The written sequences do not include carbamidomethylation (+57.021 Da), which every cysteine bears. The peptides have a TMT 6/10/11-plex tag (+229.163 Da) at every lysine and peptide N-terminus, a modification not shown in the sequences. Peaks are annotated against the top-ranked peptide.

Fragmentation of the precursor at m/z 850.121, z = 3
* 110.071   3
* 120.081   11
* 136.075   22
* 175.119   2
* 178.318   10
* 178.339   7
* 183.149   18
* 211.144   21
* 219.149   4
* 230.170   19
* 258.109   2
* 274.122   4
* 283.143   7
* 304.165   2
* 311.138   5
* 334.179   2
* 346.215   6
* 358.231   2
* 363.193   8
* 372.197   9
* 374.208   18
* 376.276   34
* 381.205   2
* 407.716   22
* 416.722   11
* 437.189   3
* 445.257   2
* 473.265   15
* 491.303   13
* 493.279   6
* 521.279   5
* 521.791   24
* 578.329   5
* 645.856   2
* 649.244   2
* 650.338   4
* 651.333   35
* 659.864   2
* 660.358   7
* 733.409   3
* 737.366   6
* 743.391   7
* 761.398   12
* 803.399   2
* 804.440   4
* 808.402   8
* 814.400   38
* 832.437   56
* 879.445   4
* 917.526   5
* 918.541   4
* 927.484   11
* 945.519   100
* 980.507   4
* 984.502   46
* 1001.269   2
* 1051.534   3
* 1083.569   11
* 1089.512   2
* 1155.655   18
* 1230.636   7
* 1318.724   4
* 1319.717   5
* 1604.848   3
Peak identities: immonium F at 120.08, immonium Y at 136.08, int. LP-CO at 183.15, int. LP at 211.14, tag ion at 230.17, int. YF-CO at 283.14, int. FVG at 304.17, int. YF at 311.14, int. GLY at 334.18, b1 at 358.23, int. PLY at 374.21, y1 at 376.28, int. LYC at 437.19, b2 at 445.26, y2 at 491.30, int. PLYF at 521.28, y3 at 651.33, b5 at 660.36, a6 at 733.41, b6-H2O at 743.39, b6 at 761.40, a7 at 804.44, y4 at 814.40, b7 at 832.44, a8 at 917.53, y5 at 927.48, b8 at 945.52, y6 at 984.50, y7 at 1083.57, b10 at 1155.66, y8 at 1230.64, b11 at 1318.72, b11 isotope at 1319.72, b14-NH3 at 1604.85
Candidate: QSGGTTALPLYFVGLYCDK
Est. probability: 0.99
Modified residues: only the fixed ones
Monoisotopic mass: 2547.3449 Da
Bonds covered: 15 of 18
Source protein: Large ribosomal subunit protein mL44 (MRPL44, Q9H9J2)
Species: Homo sapiens
Observed mass: 2547.341 Da

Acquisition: Organism: Homo sapiens. Enzyme used for proteolysis: trypsin. Fragmentation by HCD; spectra measured on Orbitrap Fusion Lumos.